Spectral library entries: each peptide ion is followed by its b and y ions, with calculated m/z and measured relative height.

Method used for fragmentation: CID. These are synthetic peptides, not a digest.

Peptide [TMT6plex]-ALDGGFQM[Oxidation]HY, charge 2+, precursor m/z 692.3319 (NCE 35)
<peaks>
301.2073=12% [b1]
319.1401=24% [y2]
466.1755=12% [y3]
529.3184=100% [b3]
601.7949=65% [b9++]
643.3613=12% [b5]
790.4297=12% [b6]
855.3454=71% [y7]
918.4882=53% [b7]
1065.5237=71% [b8]
</peaks>

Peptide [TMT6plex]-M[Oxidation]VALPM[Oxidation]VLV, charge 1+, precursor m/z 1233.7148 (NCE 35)
<peaks>
377.2056=3% [b1]
476.2740=6% [b2]
547.3112=21% [b3]
574.3269=6% [y5]
660.3952=100% [b4]
687.4109=3% [y6]
757.4479=2% [b5]
857.5165=2% [y8]
904.4833=6% [b6]
1003.5518=27% [b7]
1116.6359=50% [b8]
</peaks>

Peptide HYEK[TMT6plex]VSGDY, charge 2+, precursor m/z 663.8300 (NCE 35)
<peaks>
301.1295=23% [b2]
354.1296=2% [y3]
394.2186=18% [b4++]
430.1721=14% [b3]
441.1616=4% [y4]
443.7528=31% [b5++]
449.2476=22% [y6++]
487.2689=20% [b6++]
513.7689=4% [y7++]
515.7796=14% [b7++]
540.2300=3% [y5]
573.2931=100% [b8++]
595.3005=10% [y8++]
787.4300=5% [b4]
886.4984=7% [b5]
897.4879=10% [y6]
1026.5305=32% [y7]
1189.5939=13% [y8]
</peaks>

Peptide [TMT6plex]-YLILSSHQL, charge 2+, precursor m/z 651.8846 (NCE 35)
<peaks>
242.6293=3% [y4++]
260.1605=2% [y2]
393.2336=1% [b1]
397.2194=3% [y3]
484.2514=2% [y4]
506.3176=3% [b2]
522.3080=15% [b7++]
571.2834=4% [y5]
586.3373=100% [b8++]
619.4017=18% [b3]
684.3675=3% [y6]
732.4857=6% [b4]
819.5178=5% [b5]
906.5498=8% [b6]
1043.6086=6% [b7]
</peaks>

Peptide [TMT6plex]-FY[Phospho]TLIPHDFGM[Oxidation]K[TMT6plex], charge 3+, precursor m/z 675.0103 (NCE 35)
<peaks>
376.2757=5% [y1]
377.2386=1% [b1]
490.2471=10% [y6++]
523.3112=2% [y2]
538.7734=100% [y7++]
580.3326=11% [y3]
591.3015=8% [b7++]
595.3155=6% [y8++]
620.2683=3% [b2]
648.8150=23% [b8++]
721.3160=3% [b3]
722.3492=8% [b9++]
727.4010=13% [y4]
750.8599=3% [b10++]
824.3776=4% [b11++]
834.4000=20% [b4]
842.4280=18% [y5]
947.4841=98% [b5]
979.4869=3% [y6]
1076.5397=5% [y7]
</peaks>

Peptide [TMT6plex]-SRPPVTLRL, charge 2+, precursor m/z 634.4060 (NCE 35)
<peaks>
288.2030=2% [y2]
317.2022=5% [b1]
401.2871=2% [y3]
434.2661=5% [b6++]
473.3033=43% [b2]
476.3085=7% [y8++]
490.8082=12% [b7++]
502.3347=2% [y4]
568.8587=100% [b8++]
601.4032=2% [y5]
766.4773=2% [b5]
795.5087=95% [y7]
867.5250=5% [b6]
980.6090=14% [b7]
</peaks>

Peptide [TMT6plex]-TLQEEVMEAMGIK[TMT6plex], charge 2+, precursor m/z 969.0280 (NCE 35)
<peaks>
331.2179=22% [b1]
376.2757=84% [y1]
444.3019=29% [b2]
489.3598=27% [y2]
546.3813=78% [y3]
554.3088=2% [y8++]
572.3605=45% [b3]
618.8301=1% [y9++]
677.4218=64% [y4]
683.3514=2% [y10++]
701.4031=57% [b4]
747.3807=7% [y11++]
748.4589=100% [y5]
803.9227=5% [y12++]
830.4457=95% [b5]
877.5015=58% [y6]
929.5141=99% [b6]
1008.5419=84% [y7]
1060.5546=56% [b7]
1107.6104=56% [y8]
1189.5972=95% [b8]
1236.6530=54% [y9]
1260.6343=79% [b9]
1365.6956=45% [y10]
1391.6748=51% [b10]
1448.6963=45% [b11]
1493.7542=29% [y11]
1561.7803=50% [b12]
1606.8381=31% [y12]
</peaks>

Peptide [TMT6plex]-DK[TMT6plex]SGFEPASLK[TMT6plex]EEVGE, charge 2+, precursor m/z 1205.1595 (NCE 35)
<peaks>
345.1971=1% [b1]
702.4550=6% [b2]
789.4871=6% [b3]
846.5085=5% [b4]
919.4934=13% [y6]
924.5453=29% [b11++]
989.0667=46% [b12++]
993.5770=14% [b5]
1032.5775=64% [y7]
1053.5879=100% [b13++]
1103.1222=36% [b14++]
1119.6095=14% [y8]
1122.6195=59% [b6]
1131.6329=15% [b15++]
1190.6466=2% [y9]
1219.6724=2% [b7]
1287.6993=53% [y10]
1290.7095=11% [b8]
1377.7415=4% [b9]
1416.7419=6% [y11]
1490.8256=6% [b10]
1563.8104=3% [y12]
1620.8318=7% [y13]
1707.8639=5% [y14]
</peaks>

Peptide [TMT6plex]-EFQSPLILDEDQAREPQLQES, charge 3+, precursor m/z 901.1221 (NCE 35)
<peaks>
359.2128=1% [b1]
363.1510=5% [y3]
476.2351=4% [y4]
593.2966=1% [y10++]
604.2937=1% [y5]
634.3398=3% [b3]
650.8101=3% [y11++]
701.3464=50% [y6]
715.3313=3% [y12++]
721.3718=6% [b4]
772.8448=4% [y13++]
818.4246=9% [b5]
829.3868=5% [y14++]
830.3890=24% [y7]
885.9288=10% [y15++]
931.5087=4% [b6]
936.4886=62% [b14++]
942.4709=2% [y16++]
986.4902=14% [y8]
990.9973=2% [y17++]
1001.0099=100% [b15++]
1034.5133=3% [y18++]
1044.5928=7% [b7]
1049.5364=4% [b16++]
1057.5272=7% [y9]
1098.5426=1% [y19++]
1113.5657=24% [b17++]
1157.6768=5% [b8]
1170.1077=47% [b18++]
1172.0768=2% [y20++]
1185.5858=2% [y10]
1234.1370=43% [b19++]
1272.7037=6% [b9]
1300.6128=2% [y11]
1644.8318=1% [b12]
</peaks>

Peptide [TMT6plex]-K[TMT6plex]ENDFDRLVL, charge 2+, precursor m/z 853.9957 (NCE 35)
<peaks>
500.3555=56% [y4]
546.8081=2% [b5++]
587.4281=11% [b1]
604.3216=25% [b6++]
615.3824=2% [y5]
682.3721=33% [b7++]
716.4707=23% [b2]
738.9142=36% [b8++]
762.4509=93% [y6]
788.4484=46% [b9++]
830.5136=7% [b3]
877.4778=4% [y7]
945.5406=100% [b4]
991.5208=15% [y8]
1092.6090=3% [b5]
1120.5634=8% [y9]
1207.6359=61% [b6]
</peaks>

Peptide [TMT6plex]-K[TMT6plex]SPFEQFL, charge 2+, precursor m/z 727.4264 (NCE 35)
<peaks>
279.1703=1% [y2]
459.7943=6% [b4++]
524.3156=38% [b5++]
587.4281=11% [b1]
588.3448=100% [b6++]
661.8791=61% [b7++]
674.4601=6% [b2]
780.3926=3% [y6]
867.4247=2% [y7]
918.5813=4% [b4]
1047.6239=8% [b5]
1175.6825=4% [b6]
</peaks>

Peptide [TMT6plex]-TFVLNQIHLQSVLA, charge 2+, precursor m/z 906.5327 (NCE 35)
<peaks>
478.2863=2% [b2]
577.3547=6% [b3]
591.8453=29% [b8++]
648.3873=31% [b9++]
690.4388=4% [b4]
712.4166=83% [b10++]
741.4274=4% [y13++]
755.9326=40% [b11++]
767.4410=8% [y7]
804.4817=6% [b5]
805.4668=44% [b12++]
862.0089=100% [b13++]
880.5251=2% [y8]
932.5403=10% [b6]
1045.6244=21% [b7]
1122.6266=2% [y10]
1182.6832=10% [b8]
1295.7673=6% [b9]
</peaks>

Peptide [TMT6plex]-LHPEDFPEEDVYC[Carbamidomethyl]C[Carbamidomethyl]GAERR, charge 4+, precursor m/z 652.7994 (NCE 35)
<peaks>
230.6350=4% [y3++]
331.2201=1% [y2]
343.2543=12% [b1]
353.7079=7% [b4++]
411.2214=26% [b5++]
472.1995=2% [y11+++]
480.3132=53% [b2]
484.7556=10% [b6++]
533.2820=2% [b7++]
536.2266=2% [y8++]
547.5646=22% [y13+++]
577.3660=1% [b3]
585.7608=15% [y9++]
596.5874=5% [y14+++]
597.8033=3% [b8++]
634.9297=6% [y15+++]
643.2742=11% [y10++]
662.3246=2% [b9++]
677.9439=1% [y16+++]
706.4086=3% [b4]
707.7955=10% [y11++]
710.2948=100% [y17+++]
719.8380=7% [b10++]
748.3519=1% [y6]
769.3723=2% [b11++]
772.3168=5% [y12++]
812.0262=2% [b18+++]
820.8432=38% [y13++]
821.4355=45% [b5]
894.3774=22% [y14++]
951.8909=39% [y15++]
968.5039=6% [b6]
1016.4122=7% [y16++]
1065.5566=2% [b7]
1139.4851=2% [b17++]
</peaks>

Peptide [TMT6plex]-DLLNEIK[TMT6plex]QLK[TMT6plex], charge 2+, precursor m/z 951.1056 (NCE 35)
<peaks>
345.1971=20% [b1]
376.2757=41% [y1]
458.2812=9% [b2]
489.3598=11% [y2]
544.3838=7% [y5++]
571.3653=11% [b3]
608.9051=3% [y6++]
617.4184=11% [y3]
642.9000=3% [b7++]
665.9266=5% [y7++]
685.4082=16% [b4]
706.9293=11% [b8++]
722.4686=9% [y8++]
763.4713=19% [b9++]
779.0106=100% [y9++]
814.4508=27% [b5]
927.5349=21% [b6]
974.6763=17% [y4]
1087.7604=19% [y5]
1216.8030=11% [y6]
1284.7927=15% [b7]
1330.8458=20% [y7]
1412.8513=11% [b8]
1443.9299=8% [y8]
1525.9354=19% [b9]
1557.0140=7% [y9]
</peaks>